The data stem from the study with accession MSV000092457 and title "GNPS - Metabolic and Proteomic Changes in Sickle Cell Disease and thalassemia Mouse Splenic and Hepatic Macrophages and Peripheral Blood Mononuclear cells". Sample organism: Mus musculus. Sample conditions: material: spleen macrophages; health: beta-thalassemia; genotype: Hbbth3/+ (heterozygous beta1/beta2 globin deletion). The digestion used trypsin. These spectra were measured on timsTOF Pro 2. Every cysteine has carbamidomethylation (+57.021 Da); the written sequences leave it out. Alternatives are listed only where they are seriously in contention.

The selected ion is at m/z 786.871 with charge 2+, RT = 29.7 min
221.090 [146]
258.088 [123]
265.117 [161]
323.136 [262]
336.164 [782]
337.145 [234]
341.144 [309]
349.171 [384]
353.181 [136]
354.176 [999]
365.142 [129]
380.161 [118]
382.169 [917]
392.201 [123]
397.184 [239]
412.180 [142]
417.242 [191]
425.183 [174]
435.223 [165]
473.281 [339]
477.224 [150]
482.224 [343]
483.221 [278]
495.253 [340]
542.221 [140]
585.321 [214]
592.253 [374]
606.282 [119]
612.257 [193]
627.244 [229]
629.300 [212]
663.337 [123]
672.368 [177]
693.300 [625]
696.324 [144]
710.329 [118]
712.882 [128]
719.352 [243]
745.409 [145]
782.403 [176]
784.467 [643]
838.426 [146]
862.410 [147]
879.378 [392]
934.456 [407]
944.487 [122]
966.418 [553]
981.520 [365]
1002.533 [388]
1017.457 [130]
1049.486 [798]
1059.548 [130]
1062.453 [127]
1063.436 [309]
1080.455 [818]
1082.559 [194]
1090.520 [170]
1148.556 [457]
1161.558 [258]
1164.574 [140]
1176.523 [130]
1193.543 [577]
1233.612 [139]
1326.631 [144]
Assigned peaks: 323.136 = b3-H2O+ | 341.144 = b3+ | 412.180 = b4+ | 483.221 = b5+ | 612.257 = b6+ | 719.352 = y7+ | 1090.520 = y10+ | 1161.558 = y11+
Proposed peptides: {"[Gln->pyro-Glu]-QTQAAEELGEVTEGK": 0.85, "something unlisted": 0.15}
Mods: cyclisation to pyroglutamate on the N-terminus; Explained intensity: 10%; Bond coverage: 5 of 14; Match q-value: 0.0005; Organism: Mus musculus; Observed mass: 1571.727 Da